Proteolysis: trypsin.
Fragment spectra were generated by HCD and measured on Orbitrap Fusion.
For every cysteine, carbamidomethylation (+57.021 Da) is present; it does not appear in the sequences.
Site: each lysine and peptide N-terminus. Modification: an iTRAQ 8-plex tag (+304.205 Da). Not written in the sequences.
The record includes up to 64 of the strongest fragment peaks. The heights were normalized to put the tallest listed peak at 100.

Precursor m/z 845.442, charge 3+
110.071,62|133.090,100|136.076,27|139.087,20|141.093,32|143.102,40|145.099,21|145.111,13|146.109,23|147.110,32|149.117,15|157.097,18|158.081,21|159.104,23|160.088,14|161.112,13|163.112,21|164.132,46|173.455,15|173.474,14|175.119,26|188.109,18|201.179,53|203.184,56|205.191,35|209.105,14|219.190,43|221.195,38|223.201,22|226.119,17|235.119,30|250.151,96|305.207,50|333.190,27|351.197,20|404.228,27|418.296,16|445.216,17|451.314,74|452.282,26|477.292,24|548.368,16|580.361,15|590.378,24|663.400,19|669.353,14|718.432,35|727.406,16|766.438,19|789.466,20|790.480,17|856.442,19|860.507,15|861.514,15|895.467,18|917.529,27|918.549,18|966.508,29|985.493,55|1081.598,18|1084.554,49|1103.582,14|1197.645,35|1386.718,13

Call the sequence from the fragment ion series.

The precursor at m/z 845.442 with charge 3+ has a neutral mass of 2533.304 Da.

Beginning at water plus a proton (19.018), read the y ions from the C-terminus:
y1 451.314: +432.296 = K(+304.21)
y2 580.361: +129.047 = E
y3 766.438: +186.077 = W
y4 895.467: +129.029 = E
y5 966.508: +71.041 = A
y6 1103.582: +137.074 = H
MH+ - last y ion: 1430.73 = residues not identified by this step

Series: b; read from: N-terminus; start: a proton (1.007):
b1 452.282: +451.275 = F with the terminal +304.21
b3 727.406: +275.124 = a gap that may be F + Q (this step gives no order)
b4 856.442: +129.036 = E
b5 985.493: +129.051 = E
b6 1084.554: +99.061 = V
b7 1197.645: +113.091 = L/I

From b 1197.645, y 1103.582 and the neutral mass: 234.09 = a gap that may be A + Y, or F + S, or H + P (this step gives no order)

From these steps alone: F(275.124 Da)EEVL(234.09 Da)HAEWEK. Each L may be isoleucine.

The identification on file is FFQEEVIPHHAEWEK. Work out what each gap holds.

Gap 275.124 -> FQ (275.127)
Gap 234.09 -> PH (234.112)
Calculated mass 2533.322 Da; observed 2533.304 Da.

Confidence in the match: confident
Fragment matches: H immonium (110.07) | y1 (451.31) | b1 (452.28) | y2 (580.36) | y8++ (669.35) | b3 (727.41) | y3 (766.44) | b4 (856.44) | y4 (895.47) | y5 (966.51) | b5 (985.49) | b6 (1084.55) | y6 (1103.58) | b7 (1197.65)